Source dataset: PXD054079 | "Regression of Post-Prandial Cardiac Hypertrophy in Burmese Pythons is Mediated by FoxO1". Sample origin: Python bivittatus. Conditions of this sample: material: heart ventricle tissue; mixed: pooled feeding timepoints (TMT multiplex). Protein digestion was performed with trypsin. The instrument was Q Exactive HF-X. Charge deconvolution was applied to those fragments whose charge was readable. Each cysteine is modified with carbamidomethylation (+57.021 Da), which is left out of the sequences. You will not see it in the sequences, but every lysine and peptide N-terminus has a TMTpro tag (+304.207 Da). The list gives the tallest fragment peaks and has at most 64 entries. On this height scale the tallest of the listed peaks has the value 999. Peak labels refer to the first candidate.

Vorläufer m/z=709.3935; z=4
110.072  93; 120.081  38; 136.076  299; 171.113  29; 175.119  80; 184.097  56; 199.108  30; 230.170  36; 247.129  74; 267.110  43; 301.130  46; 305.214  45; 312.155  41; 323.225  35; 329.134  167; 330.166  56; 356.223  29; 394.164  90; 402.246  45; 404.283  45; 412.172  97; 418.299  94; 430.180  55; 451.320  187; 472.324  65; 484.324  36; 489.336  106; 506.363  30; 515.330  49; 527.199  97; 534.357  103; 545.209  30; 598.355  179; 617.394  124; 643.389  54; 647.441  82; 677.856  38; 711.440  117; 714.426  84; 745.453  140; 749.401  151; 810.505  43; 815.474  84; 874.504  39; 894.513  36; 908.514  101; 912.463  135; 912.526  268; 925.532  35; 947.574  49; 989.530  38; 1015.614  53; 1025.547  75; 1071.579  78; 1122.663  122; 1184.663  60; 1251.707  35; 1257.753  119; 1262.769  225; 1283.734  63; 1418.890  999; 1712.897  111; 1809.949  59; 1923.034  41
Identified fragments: y1 +R = 175.119 | y3 +VQ = 402.246 | y4 +L = 515.330 | y5 +Q = 643.389 | y6 +A = 714.426 | y7 +T = 815.474 | y8 +P = 912.526 | y10 +PI = 1122.663 | y11 +E = 1251.707 | b1 +L = 418.299 | b2 +A = 489.336 | b3 +Q = 617.394 | b4 +Q = 745.453 | b5 +Y = 908.514 | b6 +Y = 1071.579 | b7 +L = 1184.663 | b8 +V = 1283.734 | b11 +YHE = 1712.897 | b12 +P = 1809.949 | b13 +I = 1923.034 | y8-H2O = 894.513 | immonium H = 110.072 | immonium Y = 136.076 | whole tag = 305.214
Sequence: LAQQYYLVYHEPIPTAQLVQR [99%]
Monoisotopic mass: 2833.5451 Da; Precursor error: -0.1 ppm; Cleavages seen: 18 of 20; Source protein: Proteasome subunit alpha type (PSMA2, A0A9F2MX29); Protein positions: 93-113; Protein's organism: Python bivittatus; Precursor neutral mass: 2833.545 Da